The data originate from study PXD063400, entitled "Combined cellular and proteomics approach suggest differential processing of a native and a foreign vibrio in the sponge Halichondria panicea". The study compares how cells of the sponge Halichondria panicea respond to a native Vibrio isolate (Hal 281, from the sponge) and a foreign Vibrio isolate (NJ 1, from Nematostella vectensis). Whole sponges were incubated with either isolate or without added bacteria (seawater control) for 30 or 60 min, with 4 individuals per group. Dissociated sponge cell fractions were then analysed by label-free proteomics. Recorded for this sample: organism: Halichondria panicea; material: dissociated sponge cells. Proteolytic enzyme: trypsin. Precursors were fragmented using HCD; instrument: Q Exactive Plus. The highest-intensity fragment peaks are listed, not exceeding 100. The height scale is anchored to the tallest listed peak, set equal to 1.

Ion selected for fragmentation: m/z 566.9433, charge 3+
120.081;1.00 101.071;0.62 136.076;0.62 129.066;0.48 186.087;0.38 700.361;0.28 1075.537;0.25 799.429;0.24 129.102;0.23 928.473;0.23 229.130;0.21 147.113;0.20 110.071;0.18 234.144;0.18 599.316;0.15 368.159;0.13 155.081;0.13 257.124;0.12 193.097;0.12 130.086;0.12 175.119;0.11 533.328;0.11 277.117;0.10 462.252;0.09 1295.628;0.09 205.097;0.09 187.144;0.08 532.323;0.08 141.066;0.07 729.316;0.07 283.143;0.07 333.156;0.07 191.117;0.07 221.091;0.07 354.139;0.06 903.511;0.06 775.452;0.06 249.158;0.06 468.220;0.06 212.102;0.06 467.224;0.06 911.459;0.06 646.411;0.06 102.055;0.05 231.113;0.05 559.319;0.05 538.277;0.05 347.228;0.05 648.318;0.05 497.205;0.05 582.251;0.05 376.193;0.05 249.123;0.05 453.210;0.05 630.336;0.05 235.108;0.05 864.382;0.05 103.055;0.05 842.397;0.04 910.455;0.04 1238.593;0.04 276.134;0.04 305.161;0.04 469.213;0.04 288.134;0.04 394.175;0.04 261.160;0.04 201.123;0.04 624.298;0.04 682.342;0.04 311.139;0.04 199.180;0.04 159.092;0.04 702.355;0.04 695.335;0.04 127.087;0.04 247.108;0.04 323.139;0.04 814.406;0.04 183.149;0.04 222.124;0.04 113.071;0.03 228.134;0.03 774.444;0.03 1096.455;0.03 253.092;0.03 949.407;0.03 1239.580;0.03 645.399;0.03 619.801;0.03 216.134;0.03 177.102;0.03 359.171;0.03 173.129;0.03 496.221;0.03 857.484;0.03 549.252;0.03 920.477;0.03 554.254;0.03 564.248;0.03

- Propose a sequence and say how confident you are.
  GAGAFGYFEVTHDISK (99%)

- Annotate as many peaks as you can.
  a2 (101.07), imm(E) (102.06), imm(H) (110.07), imm(F) (120.08), b2 (129.07), y1-H2O (129.10), y1-NH3 (130.09), imm(Y) (136.08), y1 (147.11), int VT-CO (173.13), int FG-CO (177.10), b3 (186.09), int GY-CO (193.10), int VT (201.12), int FG (205.10), y2-H2O (216.13), int GY (221.09), a4 (229.13), y2 (234.14), int FE-CO (249.12), int HD (253.09), b4 (257.12), int GAF (276.13), int FE (277.12), int YF-CO (283.14), int YF (311.14), int GAFG (333.16), y3 (347.23), int THD (354.14), int FGY (368.16), int VTHD (453.21), y4 (462.25), int EVTH (467.22), int GYFE (497.21), y9²⁺ (538.28), y5 (599.32), y10²⁺ (619.80), y11²⁺ (648.32), y6 (700.36), y7 (799.43), y8-H2O (910.46), y8 (928.47), y9 (1075.54), y10 (1238.59), y11 (1295.63)

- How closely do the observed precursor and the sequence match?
  Against the calculated m/z of 566.9423, the error is +1.8 ppm.

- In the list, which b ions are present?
  b2, b3 and b4.